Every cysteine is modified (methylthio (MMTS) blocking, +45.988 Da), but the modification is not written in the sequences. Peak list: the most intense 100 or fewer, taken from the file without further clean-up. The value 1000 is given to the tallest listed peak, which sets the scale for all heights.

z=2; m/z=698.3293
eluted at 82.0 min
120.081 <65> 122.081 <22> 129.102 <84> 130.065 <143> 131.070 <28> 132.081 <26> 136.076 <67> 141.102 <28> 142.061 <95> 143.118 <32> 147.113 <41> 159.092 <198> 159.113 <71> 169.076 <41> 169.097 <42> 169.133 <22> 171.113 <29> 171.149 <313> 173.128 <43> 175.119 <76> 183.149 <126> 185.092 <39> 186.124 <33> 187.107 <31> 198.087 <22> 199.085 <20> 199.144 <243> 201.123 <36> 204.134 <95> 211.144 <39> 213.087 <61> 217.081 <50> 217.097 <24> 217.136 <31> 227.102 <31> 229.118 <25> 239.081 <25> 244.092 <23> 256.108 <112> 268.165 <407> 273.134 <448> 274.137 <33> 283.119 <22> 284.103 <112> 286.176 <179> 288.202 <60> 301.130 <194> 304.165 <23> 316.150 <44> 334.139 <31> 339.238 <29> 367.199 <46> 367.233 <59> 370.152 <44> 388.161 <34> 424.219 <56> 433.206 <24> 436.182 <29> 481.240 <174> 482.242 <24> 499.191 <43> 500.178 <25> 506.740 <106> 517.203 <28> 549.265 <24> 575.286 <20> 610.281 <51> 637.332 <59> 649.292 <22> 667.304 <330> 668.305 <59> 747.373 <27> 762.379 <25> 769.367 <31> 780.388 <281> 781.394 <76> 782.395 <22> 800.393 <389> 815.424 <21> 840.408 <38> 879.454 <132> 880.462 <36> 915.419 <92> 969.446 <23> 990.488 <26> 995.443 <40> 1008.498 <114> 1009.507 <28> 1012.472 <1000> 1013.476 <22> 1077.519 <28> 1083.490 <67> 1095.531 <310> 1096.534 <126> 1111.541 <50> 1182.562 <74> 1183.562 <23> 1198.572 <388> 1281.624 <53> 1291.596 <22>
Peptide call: NWSEVLGEGGYGK (very strong, 99%)
Chemical formula: C62H90N16O21
Precursor error: -1.9 ppm
Matched intensity: 41%
Bond coverage: 11 of 12
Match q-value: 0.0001
Order taken from the database: N1-W2
Peak annotations:
  129.102 y1-H2O+
  136.076 immonium Y
  147.113 y1+
  159.092 immonium W
  186.124 y2-H2O+
  187.107 y2-NH3+
  204.134 y2+
  244.092 int(GEG)
  273.134 a2+
  274.137 a2+ isotope
  283.119 b2-H2O+
  284.103 b2-NH3+
  301.130 b2+
  316.150 int(SEV)
  367.199 y3+
  370.152 b3-H2O+
  388.161 b3+
  424.219 y4+
  481.240 y5+
  482.242 y5+ isotope
  499.191 b4-H2O+
  500.178 b4-NH3+
  517.203 b4+
  610.281 y6+
  649.292 y7-H2O+
  667.304 y7+
  668.305 y7+ isotope
  762.379 y8-H2O+
  780.388 y8+
  781.394 y8+ isotope
  782.395 y8+ 2nd isotope
  879.454 y9+
  880.462 y9+ isotope
  915.419 b8+
  990.488 y10-H2O+
  1008.498 y10+
  1009.507 y10+ isotope
  1077.519 y11-H2O+
  1095.531 y11+
  1096.534 y11+ isotope
Probable second peptide in the scan: VVSVPDYGYELR/2 at m/z 698.86, with y1+ 175.119, b2+ 199.144, b3+ 286.176, y2+ 288.202, y5+ 637.332, y6+ 800.393, y8+ 1012.472, y9+ 1111.541, y10+ 1198.572

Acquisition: Derived from Marchantia polymorpha. The digesting enzyme was trypsin. Instrument used: Orbitrap Exploris 480. Fragmentation used: HCD.